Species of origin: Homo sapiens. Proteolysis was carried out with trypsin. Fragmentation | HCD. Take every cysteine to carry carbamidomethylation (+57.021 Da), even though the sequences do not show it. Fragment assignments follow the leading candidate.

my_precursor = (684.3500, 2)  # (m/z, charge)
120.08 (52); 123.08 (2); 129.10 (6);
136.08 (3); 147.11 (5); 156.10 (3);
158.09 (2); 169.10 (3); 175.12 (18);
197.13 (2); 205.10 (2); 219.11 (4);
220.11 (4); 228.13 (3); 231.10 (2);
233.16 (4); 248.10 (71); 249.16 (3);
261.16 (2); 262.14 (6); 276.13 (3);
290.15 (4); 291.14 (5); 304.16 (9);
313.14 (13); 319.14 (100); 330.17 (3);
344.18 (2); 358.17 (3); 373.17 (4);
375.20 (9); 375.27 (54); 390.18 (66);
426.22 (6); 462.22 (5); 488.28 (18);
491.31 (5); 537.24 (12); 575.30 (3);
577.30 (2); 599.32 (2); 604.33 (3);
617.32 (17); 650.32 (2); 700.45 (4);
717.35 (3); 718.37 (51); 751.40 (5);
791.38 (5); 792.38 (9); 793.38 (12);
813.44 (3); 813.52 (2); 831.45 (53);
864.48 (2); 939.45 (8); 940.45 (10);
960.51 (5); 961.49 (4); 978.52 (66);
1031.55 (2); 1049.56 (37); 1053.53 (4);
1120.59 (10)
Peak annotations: y1 +R = 175.12 | y2 +E = 304.16 | y3 +A = 375.20 | y4 +L = 488.28 | y5 +E = 617.32 | y6 +T = 718.37 | y7 +L = 831.45 | y8 +F = 978.52 | y9 +A = 1049.56 | y10 +A = 1120.59 | b2 +[+43.0058]-GF = 248.10 | b3 +A = 319.14 | b4 +A = 390.18 | b5 +F = 537.24 | b6 +L = 650.32 | y1-17 = 158.09 | y3-17 = 358.17 | y5-18 = 599.32 | y7-18 = 813.44 | y8-18 = 960.51 | y8-17 = 961.49 | y9-18 = 1031.55 | a2 = 220.11 | a3 = 291.14 | internal-FA = 219.11 | internal-TE = 231.10 | internal-FL-28 = 233.16 | internal-FL = 261.16 | internal-FAA = 290.15 | internal-LTE = 344.18 | imm F = 120.08
Top candidate: [+43.0058]-GFAAFLTELAER
Confidence in the match: 0.99
Modifications: carbamylation on the N-terminus
Chemical formula: C62H94N16O19
Intensity explained: 76%
Backbone bonds with an ion: 10 of 11
From protein: Condensin complex subunit 1 (NCAPD2, Q15021)
Residues: 299-310